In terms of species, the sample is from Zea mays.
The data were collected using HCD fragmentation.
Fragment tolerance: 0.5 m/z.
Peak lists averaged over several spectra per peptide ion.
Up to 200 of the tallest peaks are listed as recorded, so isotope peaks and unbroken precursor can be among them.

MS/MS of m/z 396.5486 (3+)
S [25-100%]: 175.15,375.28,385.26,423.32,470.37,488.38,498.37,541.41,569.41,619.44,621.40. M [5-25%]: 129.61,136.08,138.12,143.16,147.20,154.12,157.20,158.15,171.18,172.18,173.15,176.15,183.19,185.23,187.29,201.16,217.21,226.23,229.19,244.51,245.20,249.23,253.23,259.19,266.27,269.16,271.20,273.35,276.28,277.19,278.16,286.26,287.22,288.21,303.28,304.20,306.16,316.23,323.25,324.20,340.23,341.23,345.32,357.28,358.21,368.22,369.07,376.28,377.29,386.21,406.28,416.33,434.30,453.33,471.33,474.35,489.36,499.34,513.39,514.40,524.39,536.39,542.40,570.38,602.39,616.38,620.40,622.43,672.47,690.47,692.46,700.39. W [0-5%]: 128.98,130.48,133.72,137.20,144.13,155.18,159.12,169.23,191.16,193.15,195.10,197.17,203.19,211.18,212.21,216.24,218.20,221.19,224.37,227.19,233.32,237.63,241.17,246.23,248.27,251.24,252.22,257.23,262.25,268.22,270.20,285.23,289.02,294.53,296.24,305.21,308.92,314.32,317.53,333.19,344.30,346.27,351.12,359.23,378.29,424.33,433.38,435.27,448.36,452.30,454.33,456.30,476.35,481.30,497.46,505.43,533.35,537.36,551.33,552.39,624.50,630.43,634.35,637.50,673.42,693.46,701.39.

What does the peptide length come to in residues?
Number of residues: 11.

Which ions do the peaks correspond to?
y1 at 175.15; y2 at 304.20; y3 at 375.28; y4 at 488.38; y5 at 619.44; y6 at 690.47; b3 at 271.20; b4 at 385.26; b5 at 498.37; b6 at 569.41; b7 at 700.39; y1-H2O at 157.20; y1-NH3 at 158.15; y2-NH3 at 287.22; b3-H2O at 253.23; b4-NH3 at 368.22; y3-H2O or a4 at 357.28; y4-H2O or a5 at 470.37; y3 iso1 at 376.28; b4 iso1 at 386.21; y4 iso1 at 489.36; b5 iso1 at 499.34; b6 iso1 at 570.38; y5 iso1 at 620.40; b7 iso1 at 701.39

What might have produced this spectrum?
1. RGGNLAMLAER | secure

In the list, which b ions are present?
b3, b4, b5, b6 and b7.

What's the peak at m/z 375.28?
That peak, m/z 375.28, is y3: the last 3 residues (AER), charge 1+.